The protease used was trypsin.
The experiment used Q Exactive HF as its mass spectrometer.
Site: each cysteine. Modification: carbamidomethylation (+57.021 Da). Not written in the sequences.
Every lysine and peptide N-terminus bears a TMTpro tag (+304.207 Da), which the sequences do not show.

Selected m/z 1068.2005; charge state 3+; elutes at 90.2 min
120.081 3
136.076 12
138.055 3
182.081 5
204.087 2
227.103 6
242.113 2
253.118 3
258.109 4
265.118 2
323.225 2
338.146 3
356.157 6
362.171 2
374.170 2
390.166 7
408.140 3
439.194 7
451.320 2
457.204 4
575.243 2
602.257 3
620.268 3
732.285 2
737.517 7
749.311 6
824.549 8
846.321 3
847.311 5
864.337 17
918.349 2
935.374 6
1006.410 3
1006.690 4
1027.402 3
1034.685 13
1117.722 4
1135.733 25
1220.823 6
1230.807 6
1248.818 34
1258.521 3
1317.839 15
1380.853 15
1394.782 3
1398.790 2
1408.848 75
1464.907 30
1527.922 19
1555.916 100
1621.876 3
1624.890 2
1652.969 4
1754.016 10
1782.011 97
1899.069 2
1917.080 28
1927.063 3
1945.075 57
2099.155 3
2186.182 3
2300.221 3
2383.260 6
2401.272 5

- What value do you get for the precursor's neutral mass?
  Neutral mass: 3201.580 Da; formula: (m/z − 1.00728) × 3.

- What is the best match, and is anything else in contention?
  KSPLTICFPEYPGSNTYEDAAAY - confident, 99%

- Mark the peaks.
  [(120.081, "immonium F"), (136.076, "immonium Y"), (182.081, "y1"), (227.103, "internal PE"), (242.113, "internal PGS"), (253.118, "y2"), (258.109, "internal DAA"), (265.118, "internal TY"), (356.157, "internal PGSN"), (374.170, "internal FPE"), (390.166, "internal PEY"), (408.140, "internal YED"), (457.204, "internal PGSNT"), (620.268, "internal PGSNTY"), (737.517, "b1"), (824.549, "b2"), (1006.690, "a4"), (1034.685, "b4"), (1117.722, "b5-H2O"), (1135.733, "b5"), (1220.823, "a6"), (1230.807, "b6-H2O"), (1248.818, "b6"), (1258.521, "y12"), (1380.853, "a7"), (1408.848, "b7"), (1527.922, "a8"), (1555.916, "b8"), (1652.969, "b9"), (1754.016, "a10"), (1782.011, "b10"), (1917.080, "a11"), (1927.063, "b11-H2O"), (1945.075, "b11"), (2099.155, "b13"), (2186.182, "b14"), (2300.221, "b15"), (2383.260, "b16-H2O"), (2401.272, "b16")]

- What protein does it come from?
  Guanine nucleotide-binding protein G(o) subunit alpha (Gnao1, P59215), residues 281 to 303.